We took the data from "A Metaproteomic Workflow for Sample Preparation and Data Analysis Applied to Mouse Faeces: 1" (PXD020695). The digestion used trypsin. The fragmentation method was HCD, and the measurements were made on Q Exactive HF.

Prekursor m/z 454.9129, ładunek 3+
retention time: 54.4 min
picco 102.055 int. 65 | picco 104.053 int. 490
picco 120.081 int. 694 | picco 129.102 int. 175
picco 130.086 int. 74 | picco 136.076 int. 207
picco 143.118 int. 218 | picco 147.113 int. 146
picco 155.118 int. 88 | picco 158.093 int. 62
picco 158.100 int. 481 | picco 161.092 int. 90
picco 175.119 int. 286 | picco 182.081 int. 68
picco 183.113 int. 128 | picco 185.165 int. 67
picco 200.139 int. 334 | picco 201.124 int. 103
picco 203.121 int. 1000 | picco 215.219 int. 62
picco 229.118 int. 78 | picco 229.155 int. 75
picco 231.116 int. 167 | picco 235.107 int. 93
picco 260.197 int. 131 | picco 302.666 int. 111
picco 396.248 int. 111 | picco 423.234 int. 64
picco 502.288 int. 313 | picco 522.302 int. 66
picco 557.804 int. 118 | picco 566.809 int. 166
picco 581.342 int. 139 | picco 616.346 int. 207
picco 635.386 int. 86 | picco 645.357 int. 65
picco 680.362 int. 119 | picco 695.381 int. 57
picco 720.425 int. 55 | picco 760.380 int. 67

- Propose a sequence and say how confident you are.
  MVEPDRIVTFR (99%)

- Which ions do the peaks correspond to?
  m/z 102.06: Imm-E
m/z 104.05: Imm-M
m/z 120.08: Imm-F
m/z 158.09: y1-NH3
m/z 175.12: y1
m/z 183.11: internal VT-H2O
m/z 201.12: internal VT
m/z 203.12: a2
m/z 229.12: internal VE
m/z 231.12: b2
m/z 396.25: y6(2+)
m/z 423.23: y3
m/z 502.29: y8(2+)
m/z 522.30: y4
m/z 557.80: y9-H2O(2+)
m/z 566.81: y9(2+)
m/z 581.34: internal PDRIV
m/z 616.35: y10(2+)
m/z 635.39: y5

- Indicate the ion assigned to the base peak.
  Ion: a2. m/z: 203.121. Corresponds to the first 2 residues (MV), charge 1+, minus CO.

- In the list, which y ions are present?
  y1, y3, y4, y5, y6, y8, y9 and y10.

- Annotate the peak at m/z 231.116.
  At m/z 231.116 the ion is b2, which denotes the first 2 residues (MV), charge 1+.

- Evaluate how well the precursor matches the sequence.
  The calculated value is m/z 454.9115, and the resulting error is +3.2 ppm.